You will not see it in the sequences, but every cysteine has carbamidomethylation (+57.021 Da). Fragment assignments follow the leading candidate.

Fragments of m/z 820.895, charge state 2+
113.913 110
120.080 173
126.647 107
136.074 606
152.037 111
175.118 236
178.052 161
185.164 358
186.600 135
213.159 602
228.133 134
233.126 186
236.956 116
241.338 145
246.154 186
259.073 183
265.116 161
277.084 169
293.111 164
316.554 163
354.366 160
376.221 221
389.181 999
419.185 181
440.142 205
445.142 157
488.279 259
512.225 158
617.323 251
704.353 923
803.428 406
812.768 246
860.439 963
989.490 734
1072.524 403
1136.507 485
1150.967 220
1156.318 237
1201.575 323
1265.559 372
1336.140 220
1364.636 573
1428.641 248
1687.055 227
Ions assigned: 136.074: immonium Y; 175.118: y1; 185.164: a2; 213.159: b2; 246.154: y2; 259.073: internal EM[Oxidation]-H2O; 265.116: internal YE-CO; 277.084: internal EM[Oxidation]; 293.111: internal YE; 376.221: b3; 488.279: y4; 617.323: y5; 704.353: y6; 803.428: y7; 860.439: y8; 989.490: y9; 1072.524: y10-CH4SO; 1265.559: y11
Suggested sequence: VLYEM[Oxidation]EGVSEELAR
Certainty: firm, 99%
PTMs: oxidation on M5
Elemental formula: C70H113N17O26S
Calculated monoisotopic mass: 1639.7763 Da
Bond coverage: 10 of 13
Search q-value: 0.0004
Order not shown by the fragments: V1-L2, E4-M5, E11-L12

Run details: Metaproteomics of free-living bacterioplankton (0.2–3 µm) during a North Sea spring phytoplankton bloom, sampled at 7 am and 9 pm on three consecutive days to resolve semi-diurnal changes, plus single morning samples six days before and four days after to capture longer-term changes. Each filter was analysed in replicate by gel fractionation LC-MS/MS. Sample details: organism: bacterioplankton community (unclassified bacteria); material: seawater, 0.2-3 µm filter fraction (free-living bacteria); setting: coastal North Sea, 1 m depth, spring phytoplankton bloom; time: sampling day 7; time of day: 9 pm (late); fraction: gel slice 19. The peptides result from digestion with trypsin. Note that the data were acquired on Q Exactive with HCD fragmentation.